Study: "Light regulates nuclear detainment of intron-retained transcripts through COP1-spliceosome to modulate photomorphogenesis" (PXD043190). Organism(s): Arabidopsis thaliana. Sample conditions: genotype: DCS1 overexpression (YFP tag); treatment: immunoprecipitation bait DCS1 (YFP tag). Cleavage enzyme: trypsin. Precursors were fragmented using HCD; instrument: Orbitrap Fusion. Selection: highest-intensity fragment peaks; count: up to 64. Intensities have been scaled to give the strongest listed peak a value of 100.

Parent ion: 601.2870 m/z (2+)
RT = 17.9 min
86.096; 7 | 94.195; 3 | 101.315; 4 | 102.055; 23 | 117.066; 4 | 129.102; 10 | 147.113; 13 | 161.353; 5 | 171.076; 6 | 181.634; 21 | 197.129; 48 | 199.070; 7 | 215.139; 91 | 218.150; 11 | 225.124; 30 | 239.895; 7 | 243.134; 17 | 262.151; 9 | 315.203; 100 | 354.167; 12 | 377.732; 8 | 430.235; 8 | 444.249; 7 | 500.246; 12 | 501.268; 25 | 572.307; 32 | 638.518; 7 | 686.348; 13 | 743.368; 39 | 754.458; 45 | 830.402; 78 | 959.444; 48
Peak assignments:
| m/z | ion |
|---|---|
| 86.096 | immonium L/I |
| 102.055 | a1 |
| 129.102 | y1-H2O |
| 147.113 | y1 |
| 215.139 | a2 |
| 218.150 | y2 |
| 225.124 | b2-H2O |
| 243.134 | b2 |
| 315.203 | y3 |
| 354.167 | b3-H2O |
| 444.249 | y4 |
| 501.268 | y5 |
| 572.307 | y6 |
| 686.348 | y7 |
| 743.368 | y8 |
| 830.402 | y9 |
| 959.444 | y10 |
Top candidate: ELESGNAGEPAK
Est. probability: 99%
Elemental formula: C49H80N14O21
Explained intensity: 74%
Bonds covered: 10 of 11
Peptide ends: one end was not made by the enzyme
Order taken from the database: E1-L2